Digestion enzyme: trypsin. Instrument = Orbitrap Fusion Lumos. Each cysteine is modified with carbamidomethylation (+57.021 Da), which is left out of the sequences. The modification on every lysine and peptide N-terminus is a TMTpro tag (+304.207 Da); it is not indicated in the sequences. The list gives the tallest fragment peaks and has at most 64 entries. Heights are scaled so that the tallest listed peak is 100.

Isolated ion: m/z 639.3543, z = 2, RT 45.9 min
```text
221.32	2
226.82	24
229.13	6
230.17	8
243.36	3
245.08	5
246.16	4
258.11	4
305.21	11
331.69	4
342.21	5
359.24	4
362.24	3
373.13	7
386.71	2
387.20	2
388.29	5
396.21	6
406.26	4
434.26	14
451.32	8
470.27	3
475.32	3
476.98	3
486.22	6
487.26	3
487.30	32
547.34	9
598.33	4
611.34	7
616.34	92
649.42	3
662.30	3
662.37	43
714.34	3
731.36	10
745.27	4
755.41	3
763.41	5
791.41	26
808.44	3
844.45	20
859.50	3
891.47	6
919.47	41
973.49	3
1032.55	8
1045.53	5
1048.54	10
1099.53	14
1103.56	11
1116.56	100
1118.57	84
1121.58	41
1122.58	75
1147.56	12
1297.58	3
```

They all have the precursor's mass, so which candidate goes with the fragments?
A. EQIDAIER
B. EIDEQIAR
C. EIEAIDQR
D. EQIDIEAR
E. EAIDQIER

Select B (EIDEQIAR). Number of matched b and y ions: 2 for A, 12 for B, 4 for C, 4 for D and 3 for E.

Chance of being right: 99%
Annotation: y2 = 246.16, y3 = 359.24, y4 = 487.30, y5 = 616.34, y6 = 731.36, y7 = 844.45, b1 = 434.26, b2 = 547.34, b3 = 662.37, b4 = 791.41, b5 = 919.47, b6 = 1032.55, y2-NH3 = 229.13, y3-NH3 = 342.21, y4-NH3 = 470.27, y5-H2O = 598.33, y6-NH3 = 714.34, a1 = 406.26, a4 = 763.41, a5 = 891.47, internal DEQ = 373.13, internal IDEQ = 486.22, whole tag = 305.21